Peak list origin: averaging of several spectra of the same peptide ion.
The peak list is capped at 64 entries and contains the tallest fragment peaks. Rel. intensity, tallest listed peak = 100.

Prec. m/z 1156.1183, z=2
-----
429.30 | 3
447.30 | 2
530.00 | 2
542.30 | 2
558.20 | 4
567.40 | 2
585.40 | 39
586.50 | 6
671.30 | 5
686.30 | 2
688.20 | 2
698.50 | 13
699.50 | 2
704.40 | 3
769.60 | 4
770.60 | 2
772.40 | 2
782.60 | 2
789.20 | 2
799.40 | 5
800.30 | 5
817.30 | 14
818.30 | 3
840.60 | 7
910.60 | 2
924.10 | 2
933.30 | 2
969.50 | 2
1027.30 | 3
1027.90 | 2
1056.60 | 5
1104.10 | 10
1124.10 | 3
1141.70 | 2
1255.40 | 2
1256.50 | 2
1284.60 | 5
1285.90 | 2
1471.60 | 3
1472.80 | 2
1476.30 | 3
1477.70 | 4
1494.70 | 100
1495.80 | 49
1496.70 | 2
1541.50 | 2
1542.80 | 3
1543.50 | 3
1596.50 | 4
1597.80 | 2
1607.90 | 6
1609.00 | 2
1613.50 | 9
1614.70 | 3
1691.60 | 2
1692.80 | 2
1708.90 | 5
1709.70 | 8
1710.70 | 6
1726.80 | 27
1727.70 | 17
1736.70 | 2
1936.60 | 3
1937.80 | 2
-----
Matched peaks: {"585.40": "y5", "698.50": "y6 +L", "769.60": "y7 +A", "840.60": "y8 +A", "969.50": "y9 +E", "1056.60": "y10 +S", "1284.60": "y12 +NN", "1494.70": "y14 +PL", "1607.90": "y15 +I", "933.30": "y17(2+) +QE", "447.30": "b4", "704.40": "b6 +QE", "817.30": "b7 +I", "1141.70": "b10 +PLN", "1471.60": "b13 +NSE", "1542.80": "b14 +A", "1613.50": "b15 +A", "1726.80": "b16 +L", "1477.70": "y14-NH3", "924.10": "y17-H2O(2+)", "429.30": "b4-H2O", "558.20": "b5-NH3", "686.30": "b6-H2O", "799.40": "b7-H2O", "1708.90": "b16-H2O", "1709.70": "b16-NH3", "586.50": "y5 13C", "770.60": "y7 13C", "818.30": "b7 13C", "1495.80": "y14 13C", "1609.00": "y15 13C", "1614.70": "b15 13C", "1710.70": "b16-NH3 13C", "1727.70": "b16 13C"}
First choice: GFLEQEIPLNNSEAALPLLSR - 0.99
Molecular formula: C103H167N27O33
Matched intensity: 83%
Protein match: Armadillo repeat protein involved in nucleocytoplasmic transport Syo2 (syo2, Q9P7W7)
Residues: 23-43

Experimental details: The sample analysed here came from Schizosaccharomyces pombe. Peptides were fragmented with CID. Fragments were measured at unit resolution, so match them within 0.5 m/z.